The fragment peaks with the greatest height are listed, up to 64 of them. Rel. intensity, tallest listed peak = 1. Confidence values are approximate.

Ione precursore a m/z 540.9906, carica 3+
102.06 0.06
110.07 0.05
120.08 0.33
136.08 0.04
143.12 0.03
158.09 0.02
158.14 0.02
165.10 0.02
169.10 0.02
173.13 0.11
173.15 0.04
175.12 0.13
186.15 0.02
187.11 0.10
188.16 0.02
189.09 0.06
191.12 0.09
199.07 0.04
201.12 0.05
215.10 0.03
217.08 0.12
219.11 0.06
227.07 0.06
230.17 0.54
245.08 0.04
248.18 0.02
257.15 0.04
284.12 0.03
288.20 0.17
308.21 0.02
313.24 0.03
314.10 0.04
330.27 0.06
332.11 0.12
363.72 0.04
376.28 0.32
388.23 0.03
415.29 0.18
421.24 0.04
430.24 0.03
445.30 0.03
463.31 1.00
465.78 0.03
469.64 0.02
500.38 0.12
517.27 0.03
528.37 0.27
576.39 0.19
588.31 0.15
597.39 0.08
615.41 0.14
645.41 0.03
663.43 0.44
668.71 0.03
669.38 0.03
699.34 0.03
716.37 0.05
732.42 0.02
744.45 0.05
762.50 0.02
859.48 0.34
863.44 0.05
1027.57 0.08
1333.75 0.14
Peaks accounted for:
y1 +K(tmt): 376.28
y2 +S: 463.31
y3 +I: 576.39
y4 +S: 663.43
y5 +V: 762.50
b2 +K(tmt)G: 415.29
b3 +L: 528.37
b4 +S: 615.41
b4(2+): 308.21
b5 +E: 744.45
b6 +D: 859.48
b6(2+): 430.24
y2-18: 445.30
y4-18: 645.41
b4-18: 597.39
b5-18(2+): 363.72
b6-18(2+): 421.24
b8-18: 1027.57
a1: 330.27
a3: 500.38
int. VS-18: 169.10
int. LS-28: 173.13
int. VS: 187.11
int. SE-28: 189.09
int. SE-18: 199.07
int. LS: 201.12
int. DV: 215.10
int. SE: 217.08
int. ED-18: 227.07
int. ED: 245.08
int. SED-18: 314.10
int. SED: 332.11
imm E: 102.06
tag ion: 230.17
Matches:
  K(tmt)GLSEDVSISK(tmt) - very high
Mods: a TMT 6/10/11-plex tag on K1 and a TMT 6/10/11-plex tag on K11 | Calculated monoisotopic mass: 1619.9500 Da | Protein's organism: Homo sapiens | Stretches of unproven order: K1-G2

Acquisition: The specimen is from Homo sapiens. Experimental condition: strain: iPSC line with NKX2-1 GFP and SFTPC tdTomato reporters; material: iPSC-derived alveolar epithelial type 2 cells; genotype: doxycycline-inducible KRAS G12D in AAVS1; extract: whole proteome; tmt mix: doxycycline vs vehicle. The peptides result from digestion with trypsin. Instrument for these spectra: Q Exactive HF-X. These are deconvoluted peaks, so an ion of higher charge, the precursor included, can appear at its 1+ m/z.